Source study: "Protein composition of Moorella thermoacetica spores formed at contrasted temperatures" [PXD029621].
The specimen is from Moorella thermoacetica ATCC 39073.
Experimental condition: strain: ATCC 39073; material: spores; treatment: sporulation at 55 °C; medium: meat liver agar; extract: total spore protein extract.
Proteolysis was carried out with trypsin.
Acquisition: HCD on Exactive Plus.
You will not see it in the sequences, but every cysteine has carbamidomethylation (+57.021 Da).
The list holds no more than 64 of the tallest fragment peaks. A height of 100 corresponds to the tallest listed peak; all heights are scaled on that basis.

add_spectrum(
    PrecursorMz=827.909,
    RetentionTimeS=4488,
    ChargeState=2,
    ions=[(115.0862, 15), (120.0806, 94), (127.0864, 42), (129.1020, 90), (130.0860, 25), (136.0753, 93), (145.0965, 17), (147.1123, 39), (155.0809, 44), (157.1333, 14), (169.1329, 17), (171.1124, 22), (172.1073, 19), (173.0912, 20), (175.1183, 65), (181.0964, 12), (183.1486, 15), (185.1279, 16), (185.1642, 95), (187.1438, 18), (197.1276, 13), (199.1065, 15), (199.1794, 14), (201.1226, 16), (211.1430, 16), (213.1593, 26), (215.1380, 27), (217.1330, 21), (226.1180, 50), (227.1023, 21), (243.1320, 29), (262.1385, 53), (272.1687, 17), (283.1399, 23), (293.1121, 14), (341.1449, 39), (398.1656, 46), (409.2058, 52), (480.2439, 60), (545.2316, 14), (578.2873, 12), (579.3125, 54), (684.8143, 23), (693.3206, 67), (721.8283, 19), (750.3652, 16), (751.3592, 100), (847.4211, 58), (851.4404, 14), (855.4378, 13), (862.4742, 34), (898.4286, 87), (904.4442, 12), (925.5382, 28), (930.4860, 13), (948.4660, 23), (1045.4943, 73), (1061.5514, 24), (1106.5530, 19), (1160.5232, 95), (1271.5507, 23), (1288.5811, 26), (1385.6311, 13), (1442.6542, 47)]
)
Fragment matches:
120.0806: imm(F)
127.0864: internal-GP-CO
129.1020: y1-H2O
130.0860: y1-NH3
147.1123: y1
155.0809: internal-GP
171.1124: internal-VA
185.1642: a2
213.1593: b2
226.1180: internal-PQ
262.1385: y2
283.1399: internal-GPQ
341.1449: internal-PQD
398.1656: internal-GPQD
409.2058: y3
480.2439: y4
579.3125: y5
693.3206: y12++
721.8283: y13++
751.3592: y7
898.4286: y8
1045.4943: y9
1160.5232: y10
1271.5507: y11-NH3
1288.5811: y11
1385.6311: y12
1442.6542: y13
Ranked matches:
1) LVGPQDFFGDVAFDK, probability 99%
Modified residues: none; Formula: C78H111N17O23; Theoretical neutral mass: 1653.8039 Da; Backbone bonds with an ion: 12 of 14; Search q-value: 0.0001